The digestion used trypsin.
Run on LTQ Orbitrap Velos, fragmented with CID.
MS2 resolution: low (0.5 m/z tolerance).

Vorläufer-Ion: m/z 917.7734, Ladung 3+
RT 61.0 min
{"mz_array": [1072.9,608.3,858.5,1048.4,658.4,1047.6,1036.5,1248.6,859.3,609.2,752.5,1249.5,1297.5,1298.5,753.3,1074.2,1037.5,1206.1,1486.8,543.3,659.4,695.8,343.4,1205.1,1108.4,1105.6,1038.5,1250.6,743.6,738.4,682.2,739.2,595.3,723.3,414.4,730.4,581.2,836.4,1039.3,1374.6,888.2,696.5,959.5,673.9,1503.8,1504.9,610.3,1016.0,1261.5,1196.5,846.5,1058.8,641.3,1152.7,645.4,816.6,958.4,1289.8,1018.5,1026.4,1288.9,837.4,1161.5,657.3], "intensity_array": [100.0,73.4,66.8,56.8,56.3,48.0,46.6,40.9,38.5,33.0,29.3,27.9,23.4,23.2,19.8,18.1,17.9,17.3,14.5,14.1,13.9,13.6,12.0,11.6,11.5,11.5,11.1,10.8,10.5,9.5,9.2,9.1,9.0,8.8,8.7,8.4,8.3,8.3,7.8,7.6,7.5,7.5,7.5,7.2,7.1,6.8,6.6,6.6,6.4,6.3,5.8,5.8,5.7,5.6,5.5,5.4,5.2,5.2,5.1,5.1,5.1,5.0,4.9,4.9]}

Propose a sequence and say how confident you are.
[TMT6plex]-IAEDGTRSETTLPDEALDAMC[Carbamidomethyl]AR (very strong)

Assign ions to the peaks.
b_1 343.4 | b_2 414.4 | b_3 543.3 | b_9^2 595.3 | y_5 608.3 | y_5 M+1 609.2 | b_10^2 645.4 | b_4 658.4 | b_4 M+1 659.4 | b_11^2 695.8 | y_6 723.3 | b_12-H2O^2 743.6 | b_12^2 752.5 | b_6 816.6 | y_7 836.4 | y_7 M+1 837.4 | b_14^2 858.5 | b_16^2 958.4 | y_17-H2O^2 959.5 | y_9-H2O 1018.5 | y_9 1036.5 | y_9 M+1 1037.5 | y_19^2 1047.6 | b_18^2 1072.9 | b_19^2 1108.4 | y_22^2 1205.1 | y_11 1248.6 | y_11 M+1 1249.5 | b_10 1289.8 | b_12-NH3 1486.8 | b_12 1503.8 | b_12 M+1 1504.9

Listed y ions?
y5, y6, y7, y9, y11, y19 and y22.

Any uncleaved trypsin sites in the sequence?
1 left uncut: after R7.